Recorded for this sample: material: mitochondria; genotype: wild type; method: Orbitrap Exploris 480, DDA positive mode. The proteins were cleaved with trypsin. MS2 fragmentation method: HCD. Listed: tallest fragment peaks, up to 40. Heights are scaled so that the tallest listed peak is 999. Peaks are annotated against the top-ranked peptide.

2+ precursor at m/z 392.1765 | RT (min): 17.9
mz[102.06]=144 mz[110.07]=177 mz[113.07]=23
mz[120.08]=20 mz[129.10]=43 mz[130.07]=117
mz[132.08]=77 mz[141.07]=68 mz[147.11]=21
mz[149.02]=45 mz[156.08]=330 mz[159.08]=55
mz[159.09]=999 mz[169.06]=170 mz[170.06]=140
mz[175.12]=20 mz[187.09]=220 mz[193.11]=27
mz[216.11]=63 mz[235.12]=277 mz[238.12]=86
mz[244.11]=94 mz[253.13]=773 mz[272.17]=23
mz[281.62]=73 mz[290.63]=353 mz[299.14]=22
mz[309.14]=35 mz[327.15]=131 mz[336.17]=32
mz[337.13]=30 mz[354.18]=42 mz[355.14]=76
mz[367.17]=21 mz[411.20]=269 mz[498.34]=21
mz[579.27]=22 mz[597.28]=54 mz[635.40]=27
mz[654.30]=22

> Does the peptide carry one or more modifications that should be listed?
None to report.

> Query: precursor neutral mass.
The value is 782.338 Da, the product of (m/z − 1.00728) and 2.

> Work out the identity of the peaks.
102.06: a1, 110.07: imm. H, 156.08: y1, 159.08: a2, 159.09: imm. W, 169.06: b2-H2O, 216.11: internal-GW-CO, 235.12: y2-H2O, 244.11: internal-GW, 253.13: y2, 299.14: y5²⁺, 336.17: y3-H2O, 354.18: y3, 355.14: b3-H2O, 411.20: y4, 579.27: y5-H2O, 597.28: y5, 654.30: y6

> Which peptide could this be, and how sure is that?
{"EGWGTPH": "high, 99%"}

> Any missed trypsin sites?
There are none.

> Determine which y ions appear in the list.
y1, y2, y3, y4, y5 and y6.

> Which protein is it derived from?
Branched-chain-amino-acid aminotransferase, mitochondrial (BAT1, P38891), residues 64 to 70.